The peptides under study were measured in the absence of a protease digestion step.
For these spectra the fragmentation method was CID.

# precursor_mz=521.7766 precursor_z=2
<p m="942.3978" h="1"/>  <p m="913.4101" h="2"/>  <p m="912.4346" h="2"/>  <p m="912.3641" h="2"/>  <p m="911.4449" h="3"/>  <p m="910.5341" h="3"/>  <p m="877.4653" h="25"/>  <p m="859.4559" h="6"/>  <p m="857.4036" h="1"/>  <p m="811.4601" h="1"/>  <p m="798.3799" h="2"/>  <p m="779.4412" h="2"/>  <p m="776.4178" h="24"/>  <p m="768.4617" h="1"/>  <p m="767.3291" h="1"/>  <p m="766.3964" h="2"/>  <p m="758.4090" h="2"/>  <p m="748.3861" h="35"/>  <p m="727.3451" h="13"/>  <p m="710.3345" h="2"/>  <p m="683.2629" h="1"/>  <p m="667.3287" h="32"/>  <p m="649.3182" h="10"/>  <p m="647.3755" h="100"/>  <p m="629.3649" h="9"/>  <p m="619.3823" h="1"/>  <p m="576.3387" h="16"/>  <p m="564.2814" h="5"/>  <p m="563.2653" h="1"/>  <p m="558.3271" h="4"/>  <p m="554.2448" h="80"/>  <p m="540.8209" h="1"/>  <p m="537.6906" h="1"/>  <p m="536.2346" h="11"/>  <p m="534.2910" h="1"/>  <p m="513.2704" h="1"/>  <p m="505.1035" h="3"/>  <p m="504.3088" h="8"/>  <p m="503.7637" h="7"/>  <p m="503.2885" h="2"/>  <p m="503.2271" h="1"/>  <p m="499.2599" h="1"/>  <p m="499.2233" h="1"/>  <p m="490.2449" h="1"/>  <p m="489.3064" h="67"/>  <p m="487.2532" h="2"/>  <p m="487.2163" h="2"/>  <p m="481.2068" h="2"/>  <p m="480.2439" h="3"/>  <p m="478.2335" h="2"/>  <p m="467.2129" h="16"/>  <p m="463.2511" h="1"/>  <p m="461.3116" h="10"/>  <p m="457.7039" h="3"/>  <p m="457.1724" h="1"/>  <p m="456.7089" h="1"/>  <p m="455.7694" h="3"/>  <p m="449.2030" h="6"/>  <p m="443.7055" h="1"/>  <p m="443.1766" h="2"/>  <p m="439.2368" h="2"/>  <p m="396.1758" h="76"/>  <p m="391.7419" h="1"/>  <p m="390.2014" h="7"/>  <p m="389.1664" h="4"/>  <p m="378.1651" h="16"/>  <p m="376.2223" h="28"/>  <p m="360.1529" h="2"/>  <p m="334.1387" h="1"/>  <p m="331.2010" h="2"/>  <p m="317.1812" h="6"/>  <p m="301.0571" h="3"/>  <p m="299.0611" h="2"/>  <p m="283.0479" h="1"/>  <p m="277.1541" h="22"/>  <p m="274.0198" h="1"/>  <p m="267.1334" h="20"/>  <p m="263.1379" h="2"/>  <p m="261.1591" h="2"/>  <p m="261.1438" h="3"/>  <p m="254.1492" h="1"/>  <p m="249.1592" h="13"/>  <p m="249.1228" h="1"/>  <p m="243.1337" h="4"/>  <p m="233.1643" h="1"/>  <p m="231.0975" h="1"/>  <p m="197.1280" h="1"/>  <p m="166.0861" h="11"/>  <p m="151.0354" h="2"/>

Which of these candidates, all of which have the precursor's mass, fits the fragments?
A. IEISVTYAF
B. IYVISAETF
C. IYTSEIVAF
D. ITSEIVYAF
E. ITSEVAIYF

Select B (IYVISAETF). Counting the matched b and y ions gives 3 for A, 14 for B, 4 for C, 3 for D and 3 for E.

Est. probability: 99%
Interpreted peaks: 166.0861 y1; 231.0975 int. ET; 249.1228 y2-H2O; 249.1592 a2; 263.1379 int. YV; 267.1334 y2; 277.1541 b2; 376.2223 b3; 378.1651 y3-H2O; 389.1664 int. SAET; 396.1758 y3; 449.2030 y4-H2O; 461.3116 a4; 463.2511 int. YVIS; 467.2129 y4; 489.3064 b4; 536.2346 y5-H2O; 554.2448 y5; 558.3271 b5-H2O; 576.3387 b5; 619.3823 a6; 629.3649 b6-H2O; 647.3755 b6; 649.3182 y6-H2O; 667.3287 y6; 748.3861 y7-H2O; 758.4090 b7-H2O; 766.3964 y7; 776.4178 b7; 859.4559 b8-H2O; 877.4653 b8; 911.4449 y8-H2O
Likely interfering peptide: DAFFSDTQI, 2+, precursor 522.24. Ions: 334.1387 b3; 481.2068 b4; 563.2653 y5; 683.2629 b6; 710.3345 y6; 857.4036 y7